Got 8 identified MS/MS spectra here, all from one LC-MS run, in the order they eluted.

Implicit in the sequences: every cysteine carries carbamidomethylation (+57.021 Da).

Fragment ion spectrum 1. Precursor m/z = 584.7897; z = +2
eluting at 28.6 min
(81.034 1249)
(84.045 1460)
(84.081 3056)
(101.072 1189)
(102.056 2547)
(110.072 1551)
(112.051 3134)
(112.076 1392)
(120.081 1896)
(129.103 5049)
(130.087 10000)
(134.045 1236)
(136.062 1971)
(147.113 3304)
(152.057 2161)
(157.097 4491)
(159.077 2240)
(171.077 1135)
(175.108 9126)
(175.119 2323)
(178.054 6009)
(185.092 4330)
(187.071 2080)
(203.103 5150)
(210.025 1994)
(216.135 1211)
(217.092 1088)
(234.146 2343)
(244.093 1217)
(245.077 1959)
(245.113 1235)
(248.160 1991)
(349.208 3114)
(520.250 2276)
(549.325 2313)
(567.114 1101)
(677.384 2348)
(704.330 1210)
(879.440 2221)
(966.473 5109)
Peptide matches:
#1 TTSSDQSLTTK, 99%
Mass error: +2.5 ppm
Measured neutral mass: 1167.565 Da
Residues whose order the peaks leave open: S4-D5, S7-L8
Ions assigned: y1 (147.113); y2 (248.160); y3 (349.208); y5 (549.325); y6 (677.384); y8 (879.440); y9 (966.473); b2 (203.103); y1-H2O (129.103); y1-NH3 (130.087); b2-H2O (185.092); a2 (175.108); internal-DQ (244.093); immonium Q-NH3 (84.045); immonium K-NH3 (84.081); immonium Q (101.072)

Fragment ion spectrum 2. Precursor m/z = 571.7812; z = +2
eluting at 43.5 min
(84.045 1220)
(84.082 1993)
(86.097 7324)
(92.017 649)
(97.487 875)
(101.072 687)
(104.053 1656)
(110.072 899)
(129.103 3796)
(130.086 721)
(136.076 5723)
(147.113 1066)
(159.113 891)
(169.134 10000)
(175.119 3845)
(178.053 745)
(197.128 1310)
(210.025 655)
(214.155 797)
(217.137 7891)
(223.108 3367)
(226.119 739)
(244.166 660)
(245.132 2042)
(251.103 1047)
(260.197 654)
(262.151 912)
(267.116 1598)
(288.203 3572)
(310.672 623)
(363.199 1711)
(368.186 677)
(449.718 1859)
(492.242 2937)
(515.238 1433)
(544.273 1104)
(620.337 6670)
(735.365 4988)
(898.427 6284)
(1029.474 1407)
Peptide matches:
#1 LMYDKETSR, 99%
Mass error: +3.6 ppm
Measured neutral mass: 1141.548 Da
Residues whose order the peaks leave open: none
Ions assigned: y1 (175.119); y2 (262.151); y3 (363.199); y4 (492.242); y5 (620.337); y5(2+) (310.672); y6 (735.365); y6(2+) (368.186); y7 (898.427); y7(2+) (449.718); y8 (1029.474); y8(2+) (515.238); b2 (245.132); a2 (217.137); immonium E-H2O (84.045); immonium K-NH3 (84.082); immonium L/I (86.097); immonium M (104.053); immonium Y (136.076)

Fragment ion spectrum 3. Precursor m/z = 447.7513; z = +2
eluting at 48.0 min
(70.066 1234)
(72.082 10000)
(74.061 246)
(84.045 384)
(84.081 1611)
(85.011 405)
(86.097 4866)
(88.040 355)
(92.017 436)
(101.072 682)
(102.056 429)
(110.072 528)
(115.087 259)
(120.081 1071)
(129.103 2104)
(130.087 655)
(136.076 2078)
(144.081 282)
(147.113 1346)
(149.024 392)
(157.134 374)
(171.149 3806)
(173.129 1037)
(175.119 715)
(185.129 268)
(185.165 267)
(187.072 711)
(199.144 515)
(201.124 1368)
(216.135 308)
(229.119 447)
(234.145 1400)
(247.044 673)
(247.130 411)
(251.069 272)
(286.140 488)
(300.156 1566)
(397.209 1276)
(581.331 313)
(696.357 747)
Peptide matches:
#1 VVDALYSK, 99%
Mass error: +2.5 ppm
Measured neutral mass: 893.488 Da
Residues whose order the peaks leave open: A4-L5
Ions assigned: y1 (147.113); y2 (234.145); y3 (397.209); y5 (581.331); y6 (696.357); b2 (199.144); y1-H2O (129.103); y1-NH3 (130.087); y2-H2O (216.135); a2 (171.149); internal-AL-CO (157.134); internal-AL (185.129); internal-DA (187.072); internal-VDA (286.140); internal-DAL (300.156); immonium V (72.082); immonium K-NH3 (84.081); immonium L/I (86.097); immonium D (88.040); immonium Y (136.076)

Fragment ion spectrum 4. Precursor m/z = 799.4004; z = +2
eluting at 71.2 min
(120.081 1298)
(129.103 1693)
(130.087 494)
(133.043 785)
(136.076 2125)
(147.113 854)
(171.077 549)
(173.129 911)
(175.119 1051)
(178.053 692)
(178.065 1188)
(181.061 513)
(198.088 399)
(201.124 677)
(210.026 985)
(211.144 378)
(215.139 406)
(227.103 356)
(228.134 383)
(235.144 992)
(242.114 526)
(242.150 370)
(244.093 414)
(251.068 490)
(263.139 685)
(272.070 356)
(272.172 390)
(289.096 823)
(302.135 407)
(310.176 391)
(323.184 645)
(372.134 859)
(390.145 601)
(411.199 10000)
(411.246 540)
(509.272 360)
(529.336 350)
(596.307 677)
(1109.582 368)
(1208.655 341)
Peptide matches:
#1 CQTVTEAVLSAQYK, 99%
Mass error: +2.8 ppm
Measured neutral mass: 1596.786 Da
Residues whose order the peaks leave open: C1-Q2, T5-L9, A11-Q12
Ions assigned: y1 (147.113); y2 (310.176); y4 (509.272); y5 (596.307); y10 (1109.582); y11 (1208.655); b2 (289.096); b3 (390.145); y1-H2O (129.103); y1-NH3 (130.087); b2-NH3 (272.070); b3-H2O (372.134); a1 (133.043); internal-TEA (302.135); immonium Y (136.076)

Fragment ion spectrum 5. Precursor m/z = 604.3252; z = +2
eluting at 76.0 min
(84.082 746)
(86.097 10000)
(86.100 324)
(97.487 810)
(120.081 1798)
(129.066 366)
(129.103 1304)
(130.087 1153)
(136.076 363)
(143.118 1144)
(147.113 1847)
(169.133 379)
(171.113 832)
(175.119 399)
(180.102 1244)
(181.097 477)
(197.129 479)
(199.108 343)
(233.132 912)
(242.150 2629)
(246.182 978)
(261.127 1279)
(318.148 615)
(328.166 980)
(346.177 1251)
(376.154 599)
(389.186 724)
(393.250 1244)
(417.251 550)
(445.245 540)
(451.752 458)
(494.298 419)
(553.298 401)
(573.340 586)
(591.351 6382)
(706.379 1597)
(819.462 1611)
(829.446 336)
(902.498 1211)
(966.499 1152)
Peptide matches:
#1 AGIM(ox)LDPTFVK, 99%
Mass error: +3.3 ppm
Measured neutral mass: 1206.636 Da
Residues whose order the peaks leave open: A1-G2
Ions assigned: y1 (147.113); y2 (246.182); y3 (393.250); y4 (494.298); y5 (591.351); y6 (706.379); y7 (819.462); y8 (966.499); b2 (129.066); b3 (242.150); b4 (389.186); y1-H2O (129.103); y1-NH3 (130.087); y5-H2O (573.340); y8-CH4SO (902.498); b6-CH4SO (553.298); internal-GI-CO (143.118); internal-GI (171.113); internal-PT-H2O (181.097); internal-PT (199.108); internal-IM(ox)-CO (233.132); internal-IM(ox) (261.127); internal-GIM(ox) (318.148); internal-PTF-H2O (328.166); internal-PTF (346.177); internal-M(ox)LD (376.154); internal-PTFV (445.245); immonium K-NH3 (84.082); immonium L/I (86.097); immonium F (120.081)

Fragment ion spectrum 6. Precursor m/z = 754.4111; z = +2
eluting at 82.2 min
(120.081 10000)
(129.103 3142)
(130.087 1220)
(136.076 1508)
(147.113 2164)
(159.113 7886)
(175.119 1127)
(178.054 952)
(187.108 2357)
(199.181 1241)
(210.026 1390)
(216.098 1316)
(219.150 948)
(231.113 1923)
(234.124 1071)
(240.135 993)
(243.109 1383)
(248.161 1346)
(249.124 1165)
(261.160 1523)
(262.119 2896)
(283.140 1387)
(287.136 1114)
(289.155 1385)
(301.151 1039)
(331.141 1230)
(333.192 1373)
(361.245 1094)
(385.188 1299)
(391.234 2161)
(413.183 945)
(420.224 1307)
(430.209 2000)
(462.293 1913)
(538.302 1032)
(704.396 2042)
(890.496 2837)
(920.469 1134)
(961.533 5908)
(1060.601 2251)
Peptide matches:
#1 SVGGFVASVNQTLTK, 99%
Mass error: +2.3 ppm
Measured neutral mass: 1506.808 Da
Residues whose order the peaks leave open: S1-V2, S8-V9, N10-Q11
Ions assigned: y1 (147.113); y2 (248.161); y3 (361.245); y4 (462.293); y6 (704.396); y8 (890.496); y9 (961.533); y10 (1060.601); b2 (187.108); b4 (301.151); y1-H2O (129.103); y1-NH3 (130.087); b4-H2O (283.140); b5-H2O (430.209); a2 (159.113); internal-NQ (243.109); internal-GGF (262.119); immonium F (120.081)

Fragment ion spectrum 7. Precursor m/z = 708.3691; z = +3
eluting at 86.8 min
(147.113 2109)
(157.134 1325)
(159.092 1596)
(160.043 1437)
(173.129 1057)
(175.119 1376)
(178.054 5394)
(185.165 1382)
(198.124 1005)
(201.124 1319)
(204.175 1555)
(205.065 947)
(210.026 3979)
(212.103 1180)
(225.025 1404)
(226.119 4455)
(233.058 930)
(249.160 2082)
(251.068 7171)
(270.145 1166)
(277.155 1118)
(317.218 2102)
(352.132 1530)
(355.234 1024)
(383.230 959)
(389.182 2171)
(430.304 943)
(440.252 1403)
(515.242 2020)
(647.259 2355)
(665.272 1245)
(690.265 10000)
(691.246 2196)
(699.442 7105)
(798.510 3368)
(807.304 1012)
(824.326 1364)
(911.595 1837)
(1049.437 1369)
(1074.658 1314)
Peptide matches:
#1 M(ox)GFAGNTEPQYIVPTAIGIK, 99%
Mass error: +4.0 ppm
Measured neutral mass: 2122.085 Da
Residues whose order the peaks leave open: M1-G2, A4-E8, P9-Q10, P14-A16, G18-I19
Ions assigned: y1 (147.113); y3 (317.218); y4 (430.304); y7 (699.442); y8 (798.510); y9 (911.595); y10 (1074.658); b2 (205.065); b3 (352.132); b8 (824.326); b10 (1049.437); b8-NH3 (807.304); internal-PTA (270.145); internal-AIGI (355.234); internal-PTAI (383.230); internal-PQY (389.182); internal-PTAIG (440.252)

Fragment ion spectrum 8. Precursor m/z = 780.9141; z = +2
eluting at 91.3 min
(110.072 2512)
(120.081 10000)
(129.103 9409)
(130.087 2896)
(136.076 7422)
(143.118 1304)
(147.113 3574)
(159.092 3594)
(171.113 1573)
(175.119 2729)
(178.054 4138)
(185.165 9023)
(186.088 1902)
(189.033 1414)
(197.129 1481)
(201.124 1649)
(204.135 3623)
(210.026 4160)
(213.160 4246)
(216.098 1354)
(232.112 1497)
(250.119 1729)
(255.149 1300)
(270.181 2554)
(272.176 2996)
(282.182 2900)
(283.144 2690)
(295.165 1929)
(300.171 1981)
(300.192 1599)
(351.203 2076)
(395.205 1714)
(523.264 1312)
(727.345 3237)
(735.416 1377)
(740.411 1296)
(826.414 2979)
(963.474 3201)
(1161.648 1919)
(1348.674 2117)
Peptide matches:
#1 VIGASGIHVGTMSFGK, 99%
Mass error: +0.4 ppm
Measured neutral mass: 1559.814 Da
Residues whose order the peaks leave open: V1-I2, A4-I7, G10-S13
Ions assigned: y1 (147.113); y2 (204.135); y3 (351.203); y7 (727.345); y8 (826.414); y9 (963.474); y14 (1348.674); b2 (213.160); b3 (270.181); b8 (735.416); y1-H2O (129.103); y1-NH3 (130.087); a2 (185.165); internal-IG-CO (143.118); internal-IG (171.113); internal-GAS (216.098); internal-SGIH (395.205); immonium H (110.072); immonium F (120.081)

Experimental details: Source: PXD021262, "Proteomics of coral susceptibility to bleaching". Proteolysis: trypsin. Fragmentation was carried out by HCD, with Q Exactive as the instrument.